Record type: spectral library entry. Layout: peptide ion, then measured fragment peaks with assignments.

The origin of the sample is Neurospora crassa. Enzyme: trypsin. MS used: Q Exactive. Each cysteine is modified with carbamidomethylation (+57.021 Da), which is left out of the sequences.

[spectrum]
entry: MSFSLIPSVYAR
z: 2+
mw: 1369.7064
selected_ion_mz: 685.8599
mass/charge, Abundance, Ion
104.05, 0.14, M immonium
110.07, 0.05, 
120.08, 0.49, F immonium
129.10, 0.12, 
136.08, 0.16, Y immonium
146.06, 0.07, 
173.13, 0.06, int. SL-CO
175.12, 0.23, y1
183.11, 0.05, int. SL-H2O
183.15, 0.05, 
184.07, 0.06, 
185.09, 0.06, int. PS
185.16, 0.06, 
191.09, 0.07, a2
201.12, 0.09, int. SL
207.11, 0.07, int. SF-CO
215.14, 0.05, 
219.08, 0.09, b2
235.11, 0.09, int. SF
244.16, 0.07, 
266.15, 0.06, int. PSV-H2O
284.16, 0.06, int. PSV
288.20, 0.06, 
297.16, 0.05, 
304.13, 0.12, 
330.18, 0.09, 
348.14, 0.08, b3-H2O
366.15, 0.06, b3
392.19, 0.05, y3-NH3
417.21, 0.10, 
435.17, 0.08, b4-H2O
542.34, 0.05, 
644.38, 0.05, 
675.35, 0.07, y6-NH3
692.37, 1.00, y6
805.46, 0.27, y7
856.46, 0.09, 
918.54, 0.11, y8
941.54, 0.16, 
1005.58, 0.12, y9
ID confidence: almost certain

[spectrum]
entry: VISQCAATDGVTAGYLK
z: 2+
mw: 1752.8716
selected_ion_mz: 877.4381
mass/charge, Abundance, Ion
101.07, 0.20, Q immonium
110.07, 1.00, 
129.10, 0.36, y1-H2O
130.09, 0.17, y1-NH3
136.08, 0.20, Y immonium
147.11, 0.30, y1
159.09, 0.31, 
172.07, 0.27, 
175.12, 0.43, 
185.16, 0.86, a2
213.16, 0.37, b2
216.10, 0.45, 
239.12, 0.39, 
249.10, 0.33, 
260.20, 0.32, y2
267.11, 0.98, 
301.11, 0.62, 
303.11, 0.16, int. CAA
306.12, 0.17, 
332.20, 0.17, 
391.19, 0.21, 
432.15, 0.39, 
446.28, 0.31, 
480.29, 0.30, y4
551.32, 0.16, y5
577.32, 0.18, 
601.21, 0.23, 
618.23, 0.24, 
652.37, 0.32, y6
808.46, 0.33, y8
860.40, 0.21, 
923.47, 0.23, y9
1014.50, 0.30, 
1024.52, 0.37, y10
1095.56, 0.26, y11
1129.52, 0.21, 
1166.59, 0.27, y12
1326.62, 0.17, y13
1487.73, 0.30, 
1488.69, 0.17, 
ID confidence: almost certain